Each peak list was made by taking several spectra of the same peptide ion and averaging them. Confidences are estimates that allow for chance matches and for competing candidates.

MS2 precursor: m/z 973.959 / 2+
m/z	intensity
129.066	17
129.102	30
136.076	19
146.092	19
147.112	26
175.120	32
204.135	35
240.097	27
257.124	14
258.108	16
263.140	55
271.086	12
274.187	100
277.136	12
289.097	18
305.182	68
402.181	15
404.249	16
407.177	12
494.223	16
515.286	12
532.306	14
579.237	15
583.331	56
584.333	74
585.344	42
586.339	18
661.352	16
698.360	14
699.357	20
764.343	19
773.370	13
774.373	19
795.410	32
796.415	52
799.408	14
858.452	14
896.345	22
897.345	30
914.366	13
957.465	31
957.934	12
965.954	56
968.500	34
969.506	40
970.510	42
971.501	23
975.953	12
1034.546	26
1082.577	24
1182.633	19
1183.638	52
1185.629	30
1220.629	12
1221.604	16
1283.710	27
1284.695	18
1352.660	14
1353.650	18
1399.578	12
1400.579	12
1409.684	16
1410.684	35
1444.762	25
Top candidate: QC[Carbamidomethyl]LHGMGEPLYEQVTGK, probability 99%
Formula: C83H131N23O27S2
Intensity explained: 22%
Protein match: Bifunctional protein PutA (putA, P09546)
Residues: 511-527
Organism: Escherichia coli
Order not shown by the fragments: Q1-C2, H4-M6, G7-E8, P9-Y11
Ion assignments:
129.102,y1-H2O
136.076,immonium Y
147.112,y1
204.135,y2
271.086,b2-H2O
289.097,b2
305.182,y3
402.181,b3
404.249,y4
515.286,y5-NH3
532.306,y5
579.237,b5-NH3
661.352,y6
773.370,y14++
896.345,b8-NH3
1034.546,y9
1220.629,y11

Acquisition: The sample originates from Escherichia coli. Tandem mass spectra were obtained by HCD.